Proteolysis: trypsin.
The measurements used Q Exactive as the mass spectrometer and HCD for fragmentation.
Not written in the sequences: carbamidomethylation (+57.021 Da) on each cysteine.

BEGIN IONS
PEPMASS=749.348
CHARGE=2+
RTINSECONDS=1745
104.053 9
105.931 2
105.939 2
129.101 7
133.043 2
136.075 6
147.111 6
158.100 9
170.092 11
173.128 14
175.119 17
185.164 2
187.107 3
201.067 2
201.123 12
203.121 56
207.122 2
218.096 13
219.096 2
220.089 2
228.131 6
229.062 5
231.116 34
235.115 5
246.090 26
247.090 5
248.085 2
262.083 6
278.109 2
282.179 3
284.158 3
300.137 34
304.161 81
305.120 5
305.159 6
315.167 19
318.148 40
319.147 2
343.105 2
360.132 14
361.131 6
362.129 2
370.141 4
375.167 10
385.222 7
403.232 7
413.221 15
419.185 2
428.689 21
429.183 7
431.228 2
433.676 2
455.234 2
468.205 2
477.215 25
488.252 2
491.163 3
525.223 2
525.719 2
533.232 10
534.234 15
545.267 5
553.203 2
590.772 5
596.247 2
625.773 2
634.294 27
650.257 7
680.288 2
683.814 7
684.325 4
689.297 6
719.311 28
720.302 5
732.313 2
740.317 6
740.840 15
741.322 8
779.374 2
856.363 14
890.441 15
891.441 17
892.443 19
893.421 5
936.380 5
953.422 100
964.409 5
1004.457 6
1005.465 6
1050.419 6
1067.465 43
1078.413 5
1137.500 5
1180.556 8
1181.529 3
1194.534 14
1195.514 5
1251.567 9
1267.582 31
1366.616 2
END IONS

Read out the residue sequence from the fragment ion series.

The neutral mass calculated from the precursor m/z 749.348 and charge 2+ is 1496.681 Da.

Take water plus a proton (19.018) as the start and read the y series from the C-terminus:
y1 175.119: +156.101 = R
y2 304.161: +129.042 = E
y3 419.185: +115.024 = D
y4 533.232: +114.047 = N
y5 719.311: +186.079 = W
y6 856.363: +137.052 = H
y7 953.422: +97.059 = P
y8 1067.465: +114.043 = N
y9 1180.556: +113.091 = L/I
y10 1267.582: +87.026 = S
Gap from the last y ion to MH+: 230.11 = a gap that fits E + T, or M + V (order open)

Here is the b series, read from the N-terminus and starting from a proton (1.007):
b2 231.116: +230.109 = a gap that fits E + T, or M + V (order open)
b3 318.148: +87.032 = S
b4 431.228: +113.080 = L/I
b 1194.534: +763.306 = a stretch of undetermined residues
Mass difference, last b ion to MH+ minus H2O: 285.14 = a gap that fits E + R, or V + W (order open)

The steps fix <gap 230.109>SLNPHWNDER, where a mass stands for residues that they leave open. Any L could be I.

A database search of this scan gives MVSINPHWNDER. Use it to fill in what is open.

The gap of 230.109 is MV, calculated 230.109.
Total: 1496.683 Da calculated, 1496.681 Da from the precursor.

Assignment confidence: very high, 99%
Fragment assignments: 953.42 -> y7+ | 304.16 -> y2+ | 203.12 -> a2+ | 1067.47 -> y8+ | 318.15 -> b3+ | 231.12 -> b2+ | 300.14 -> b3-H2O+ | 1267.58 -> y10+ | 719.31 -> y5+ | 634.29 -> y10++ | 477.22 -> y7++ | 428.69 -> y6++ | 315.17 -> internal SIN | 175.12 -> y1+ | 740.84 -> precursor-NH3++ | 413.22 -> b4-H2O+ | 534.23 -> y8++ | 1194.53 -> b10+ | 173.13 -> internal SI-CO | 856.36 -> y6+ | 201.12 -> internal SI | 533.23 -> y4+ | 104.05 -> imm(M) | 1180.56 -> y9+ | 590.77 -> y9++ | 187.11 -> internal VS | 525.72 -> y8-NH3++ | 431.23 -> b4+ | 419.19 -> y3+ | 468.21 -> y7-H2O++